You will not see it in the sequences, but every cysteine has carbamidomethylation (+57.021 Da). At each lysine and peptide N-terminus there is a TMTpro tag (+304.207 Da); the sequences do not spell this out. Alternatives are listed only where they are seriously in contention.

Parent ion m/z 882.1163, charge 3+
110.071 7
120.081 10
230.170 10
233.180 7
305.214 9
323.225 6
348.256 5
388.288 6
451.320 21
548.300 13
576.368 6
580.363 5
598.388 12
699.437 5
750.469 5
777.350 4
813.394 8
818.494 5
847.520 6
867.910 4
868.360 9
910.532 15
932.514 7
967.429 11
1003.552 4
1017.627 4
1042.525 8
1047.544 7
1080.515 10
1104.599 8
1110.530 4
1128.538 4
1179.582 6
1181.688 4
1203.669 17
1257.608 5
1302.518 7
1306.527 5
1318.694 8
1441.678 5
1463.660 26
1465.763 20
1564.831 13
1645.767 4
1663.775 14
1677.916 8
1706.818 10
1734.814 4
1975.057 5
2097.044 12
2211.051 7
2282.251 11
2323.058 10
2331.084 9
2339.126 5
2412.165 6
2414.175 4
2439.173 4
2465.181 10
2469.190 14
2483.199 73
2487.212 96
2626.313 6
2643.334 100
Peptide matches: {"GADCCVLVFDVTAPNTFK and a sodium ion in place of a proton (+21.982 Da), position not fixed by the fragments": "90%"}
Measured neutral mass: 2643.327 Da
Peak annotations:
  1463.660 b10
  451.320 y1
  1465.763 y10
  910.532 y5
  1663.775 b12
  1564.831 y11
  548.300 b3
  598.388 y2
  2097.044 y15
  967.429 b6
  1080.515 b7
  120.081 immonium F
  1706.818 a13
  305.214 intact tag
  868.360 b5
  1677.916 y12
  1318.694 y9
  1179.582 b8
  699.437 y3
  1645.767 b12-H2O
  1734.814 b13
  1181.688 y8

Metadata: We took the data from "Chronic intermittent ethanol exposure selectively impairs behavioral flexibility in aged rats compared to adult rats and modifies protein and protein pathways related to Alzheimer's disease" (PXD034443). Source species: Rattus norvegicus. Conditions of this sample: material: hippocampus; time: aged (70 weeks old at start); tmt mix: ethanol gavage and water gavage rats; fraction: 6. Proteolytic enzyme: trypsin. MS instrument: Q Exactive HF.